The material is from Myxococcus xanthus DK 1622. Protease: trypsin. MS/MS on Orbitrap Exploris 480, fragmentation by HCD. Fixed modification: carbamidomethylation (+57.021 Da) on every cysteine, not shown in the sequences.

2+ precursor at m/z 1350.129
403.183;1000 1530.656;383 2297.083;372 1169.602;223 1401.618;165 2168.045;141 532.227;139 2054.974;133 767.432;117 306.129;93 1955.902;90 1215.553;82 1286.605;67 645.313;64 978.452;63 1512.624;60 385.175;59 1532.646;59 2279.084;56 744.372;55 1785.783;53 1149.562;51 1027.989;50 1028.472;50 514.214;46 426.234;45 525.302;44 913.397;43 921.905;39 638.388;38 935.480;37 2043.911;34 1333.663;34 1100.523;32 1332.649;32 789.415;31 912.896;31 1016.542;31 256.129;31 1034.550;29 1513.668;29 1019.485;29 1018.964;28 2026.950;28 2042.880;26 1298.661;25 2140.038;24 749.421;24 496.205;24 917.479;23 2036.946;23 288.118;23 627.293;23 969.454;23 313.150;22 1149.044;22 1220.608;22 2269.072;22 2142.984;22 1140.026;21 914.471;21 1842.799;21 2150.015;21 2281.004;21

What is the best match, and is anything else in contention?
ESVLEVGRDDDADEPGTGLVLEPTGE
P(correct): 99%
Competing matches: none found

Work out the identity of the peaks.
306.129,y3
403.183,y4
532.227,y5
645.313,y6
744.372,y7
914.471,y9
1169.602,y12
1298.661,y13
1100.523,b10
1215.553,b11
1286.605,b12
1401.618,b13
1530.656,b14
1785.783,b17
1842.799,b18
921.905,b18^2
1955.902,b19
978.452,b19^2
2054.974,b20
1027.989,b20^2
2168.045,b21
2297.083,b22
1149.044,b22^2
288.118,y3-H2O
385.175,y4-H2O
514.214,y5-H2O
627.293,y6-H2O
1512.624,b14-H2O
912.896,b18-H2O^2
913.397,b18-NH3^2
969.454,b19-H2O^2
2036.946,b20-H2O
1018.964,b20-H2O^2
1019.485,b20-NH3^2
2150.015,b21-H2O
2279.084,b22-H2O
1140.026,b22-H2O^2
2026.950,a20
2140.038,a21
256.129,internal PGT
313.150,internal PGTG
426.234,internal PGTGL
525.302,internal PGTGLV

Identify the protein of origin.
Uncharacterized protein (MXAN_0454, Q1DF49), residues 130 to 155.

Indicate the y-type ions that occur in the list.
y3, y4, y5, y6, y7, y9, y12 and y13.